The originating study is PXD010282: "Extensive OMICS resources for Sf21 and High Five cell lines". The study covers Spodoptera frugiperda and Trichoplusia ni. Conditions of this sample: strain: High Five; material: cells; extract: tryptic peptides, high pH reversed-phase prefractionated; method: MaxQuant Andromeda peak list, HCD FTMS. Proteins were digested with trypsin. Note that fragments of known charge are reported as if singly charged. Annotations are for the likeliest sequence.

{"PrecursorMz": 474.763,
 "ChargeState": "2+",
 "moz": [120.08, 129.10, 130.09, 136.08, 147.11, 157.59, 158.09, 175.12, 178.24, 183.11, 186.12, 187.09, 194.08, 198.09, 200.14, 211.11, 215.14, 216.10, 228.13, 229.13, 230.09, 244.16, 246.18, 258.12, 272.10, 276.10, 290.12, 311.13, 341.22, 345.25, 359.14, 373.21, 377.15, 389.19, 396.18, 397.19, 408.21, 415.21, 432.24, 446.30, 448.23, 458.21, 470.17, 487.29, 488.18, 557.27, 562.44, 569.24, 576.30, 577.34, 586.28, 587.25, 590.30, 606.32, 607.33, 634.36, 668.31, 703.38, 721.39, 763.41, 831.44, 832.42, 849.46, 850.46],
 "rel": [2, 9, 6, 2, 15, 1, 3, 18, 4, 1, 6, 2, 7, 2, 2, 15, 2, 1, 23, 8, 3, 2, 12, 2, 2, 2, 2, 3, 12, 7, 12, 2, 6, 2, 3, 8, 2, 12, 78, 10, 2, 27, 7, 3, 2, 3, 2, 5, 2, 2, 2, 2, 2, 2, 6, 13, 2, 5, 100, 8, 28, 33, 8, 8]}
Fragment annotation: y1 +K = 147.11 | y2 +V = 246.18 | y3 +V = 345.25 | y4 +T = 446.30 | y5 +M = 577.34 | y6 +G = 634.36 | y7 +S = 721.39 | b2 +VQ = 228.13 | y1-H2O = 129.10 | y1-NH3 = 130.09 | y4-NH3^2 = 215.14 | y7-H2O = 703.38 | y8-H2O = 831.44 | y8-NH3 = 832.42 | b2-NH3 = 211.11 | b6-NH3 = 587.25 | a2 = 200.14 | int QS-H2O = 198.09 | int QS = 216.10 | int GMT-H2O = 272.10 | int SGM = 276.10 | int GMT = 290.12 | int SGMT = 377.15 | int GMTV = 389.19
Possible peptides:
1) VQSGMTVVK (0.99)
PTMs: none
Formula: C40H73N11O13S
Matched intensity: 52%
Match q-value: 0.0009
Taxon: Trichoplusia ni